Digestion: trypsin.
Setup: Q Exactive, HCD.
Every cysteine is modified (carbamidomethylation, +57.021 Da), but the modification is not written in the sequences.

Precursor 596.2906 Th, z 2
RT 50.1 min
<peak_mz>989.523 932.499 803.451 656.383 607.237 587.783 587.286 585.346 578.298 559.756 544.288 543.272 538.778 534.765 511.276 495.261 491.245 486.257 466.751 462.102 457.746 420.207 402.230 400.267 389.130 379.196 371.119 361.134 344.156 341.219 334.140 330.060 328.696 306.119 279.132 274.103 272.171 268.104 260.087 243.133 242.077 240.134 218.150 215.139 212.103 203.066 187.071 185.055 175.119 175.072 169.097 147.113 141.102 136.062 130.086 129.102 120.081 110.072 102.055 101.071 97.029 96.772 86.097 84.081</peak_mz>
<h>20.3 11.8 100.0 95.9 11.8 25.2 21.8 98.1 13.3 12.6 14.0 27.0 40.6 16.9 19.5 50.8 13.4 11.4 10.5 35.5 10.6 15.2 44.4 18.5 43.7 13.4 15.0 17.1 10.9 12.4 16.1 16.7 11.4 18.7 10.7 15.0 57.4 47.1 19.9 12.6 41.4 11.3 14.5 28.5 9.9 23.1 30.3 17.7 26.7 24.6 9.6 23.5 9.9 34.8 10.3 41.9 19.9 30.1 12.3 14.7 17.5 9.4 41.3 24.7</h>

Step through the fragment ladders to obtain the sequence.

With a charge of 2+, the precursor at m/z 596.2906 amounts to 1190.567 Da as a neutral molecule.

The y-ion series, read from the C-terminus, with a start of 19.018 (water plus a proton):
y1 175.119: +156.101 = R
y2 272.171: +97.052 = P
y3 400.267: +128.096 = K
y5 585.346: +185.079 = a gap that could be A + N, or G + Q
y6 656.383: +71.037 = A
y7 803.451: +147.068 = F
y8 932.499: +129.048 = E
y9 989.523: +57.024 = G
Step from the final y ion to the whole peptide (MH+): 202.05 = a gap that could be D + S

b ladder, read from the N-terminal end, beginning with a proton (1.007):
b2 203.066: +202.059 = a gap that could be A + M, or D + S
b3 260.087: +57.021 = G
b4 389.130: +129.043 = E
b6 607.237: +218.107 = a gap that could be A + F

These singly charged ions give only part of the sequence: {202.059}GEFA{185.079}KPR.

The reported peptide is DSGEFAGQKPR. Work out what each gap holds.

202.059 Da is DS, whose residues add up to 202.059.
185.079 Da is GQ, whose residues add up to 185.080.
The whole peptide comes to 1190.568 Da, against 1190.567 measured.

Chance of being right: 0.99
What each peak is: y1 = 175.119, y2 = 272.171, y3 = 400.267, y5 = 585.346, y6 = 656.383, y6++ = 328.696, y7 = 803.451, y7++ = 402.230, y8 = 932.499, y8++ = 466.751, y9 = 989.523, y9++ = 495.261, y10++ = 538.778, b2 = 203.066, b3 = 260.087, b4 = 389.130, b6 = 607.237, y8-H2O++ = 457.746, y9-H2O++ = 486.257, b2-H2O = 185.055, b3-H2O = 242.077, b4-H2O = 371.119, a2 = 175.072, a4 = 361.134, p-H2O++ = 587.286, p-NH3++ = 587.783, internal GE = 187.071, internal SGE = 274.103, internal GEF = 334.140, imm(K-NH3) = 84.081, imm(Q) = 101.071, imm(E) = 102.055, imm(F) = 120.081